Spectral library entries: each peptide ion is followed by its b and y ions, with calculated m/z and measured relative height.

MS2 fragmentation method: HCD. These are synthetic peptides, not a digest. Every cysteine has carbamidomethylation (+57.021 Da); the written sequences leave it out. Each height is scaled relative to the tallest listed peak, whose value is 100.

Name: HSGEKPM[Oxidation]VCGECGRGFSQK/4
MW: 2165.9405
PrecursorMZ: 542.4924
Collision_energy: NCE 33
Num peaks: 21
147.1128 59 y1+
225.0982 54 b2+
275.1714 7 y2+
411.1623 12 b4+
441.7105 9 b8++
470.2269 16 y8++
534.7482 15 y9++
539.2573 17 b5+
550.2366 11 b10++
563.2589 9 y10++
586.2691 12 y15+++
602.5887 17 b16+++
614.7579 13 b11++
631.5994 61 b17+++
643.2742 41 y11++
648.2905 48 y17+++
674.2856 47 b18+++
677.3011 100 y18+++
692.8085 26 y12++
783.3454 21 b7+
814.8525 34 y14++

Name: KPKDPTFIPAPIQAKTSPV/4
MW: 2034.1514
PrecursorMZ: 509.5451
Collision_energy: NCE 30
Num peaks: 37
118.0863 1 y1+
157.0972 1 b4+++
215.1390 20 y2+
226.1550 2 b2+
301.6790 1 y6++
302.1711 3 y3+
334.1923 1 b6++
342.1990 1 b9+++
354.2500 1 b3+
365.7083 2 y7++
398.2290 2 b11+++
403.2187 1 y4+
407.7265 10 b7++
422.2504 1 y8++
464.2686 32 b8++
469.2769 2 b4+
470.7767 13 y9++
506.2953 1 y10++
512.7949 16 b9++
531.3137 7 y5+
548.3135 100 b10++
554.8217 5 y11++
566.3297 1 b5+
596.8398 10 b11++
602.3508 21 y6+
607.6805 1 b17+++
611.3637 1 y12++
653.3819 3 b12++
667.3774 2 b6+
717.4112 1 b13++
730.4094 22 y7+
814.4457 11 b7+
843.4935 3 y8+
927.5298 14 b8+
940.5462 2 y9+
1024.5826 1 b9+
1095.6198 3 b10+

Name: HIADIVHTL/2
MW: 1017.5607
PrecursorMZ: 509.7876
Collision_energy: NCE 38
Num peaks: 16
132.1019 8 y1+
233.1496 23 y2+
251.1503 100 b2+
322.1874 10 b3+
370.2085 53 y3+
393.7165 14 b7++
437.2143 72 b4+
444.2403 6 b8++
469.2769 6 y4+
550.2984 67 b5+
582.3610 2 y5+
649.3668 67 b6+
697.3879 1 y6+
768.4250 7 y7+
786.4257 1 b7+
881.5091 3 y8+

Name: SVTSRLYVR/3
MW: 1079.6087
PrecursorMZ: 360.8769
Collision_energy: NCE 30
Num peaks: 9
175.1190 23 y1+
187.1077 7 b2+
274.1874 2 y2+
353.7216 2 y5++
397.2376 10 y6++
437.2507 7 y3+
447.7614 100 y7++
497.2956 9 y8++
550.3348 10 y4+

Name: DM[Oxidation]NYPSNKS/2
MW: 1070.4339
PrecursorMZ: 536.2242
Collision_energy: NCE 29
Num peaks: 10
106.0499 18 y1+
234.1448 11 y2+
263.0696 46 b2+
348.1878 7 y3+
377.1125 38 b3+
435.2198 12 y4+
532.2725 100 y5+
540.1759 22 b4+
695.3359 17 y6+
809.3788 25 y7+